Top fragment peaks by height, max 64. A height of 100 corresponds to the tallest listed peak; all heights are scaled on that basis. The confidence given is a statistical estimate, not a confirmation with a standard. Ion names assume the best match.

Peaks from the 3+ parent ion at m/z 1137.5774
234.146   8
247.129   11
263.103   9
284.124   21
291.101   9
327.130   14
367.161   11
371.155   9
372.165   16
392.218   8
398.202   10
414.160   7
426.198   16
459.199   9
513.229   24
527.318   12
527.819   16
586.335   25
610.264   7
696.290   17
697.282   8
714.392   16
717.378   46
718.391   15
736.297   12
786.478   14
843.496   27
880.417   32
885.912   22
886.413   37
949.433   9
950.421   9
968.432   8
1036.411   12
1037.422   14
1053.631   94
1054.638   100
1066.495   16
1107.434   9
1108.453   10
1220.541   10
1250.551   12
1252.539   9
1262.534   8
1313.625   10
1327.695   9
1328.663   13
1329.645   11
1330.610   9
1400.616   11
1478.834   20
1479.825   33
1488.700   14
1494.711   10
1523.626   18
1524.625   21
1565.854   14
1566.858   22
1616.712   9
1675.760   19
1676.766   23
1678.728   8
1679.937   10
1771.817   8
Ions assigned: y(2) at 234.146; y(8) at 786.478; y(9) at 843.496; y(11) at 1053.631; y(11)^2 at 527.318; y(15) at 1478.834; y(16) at 1565.854; b(12) at 1330.610; b(9)-18 at 949.433; b(9)-17 at 950.421; b(15)-17 at 1616.712; internal PDN at 327.130; internal SPDN at 414.160; internal PDNV at 426.198; y(11)^2 isotope at 527.819; y(11) isotope at 1054.638; y(15) isotope at 1479.825; y(16) isotope at 1566.858
Possible peptides:
#1 YSLNTDSSVSYIDSTVISPDNVPLGPGTAILSK (60%)
#2 other (40%)
Observed mass: 3409.710 Da

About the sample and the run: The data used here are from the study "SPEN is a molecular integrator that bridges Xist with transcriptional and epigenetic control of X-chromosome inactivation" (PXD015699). Sample: Mus musculus. The digesting enzyme was trypsin. How were the spectra acquired? On Q Exactive HF-X, using HCD.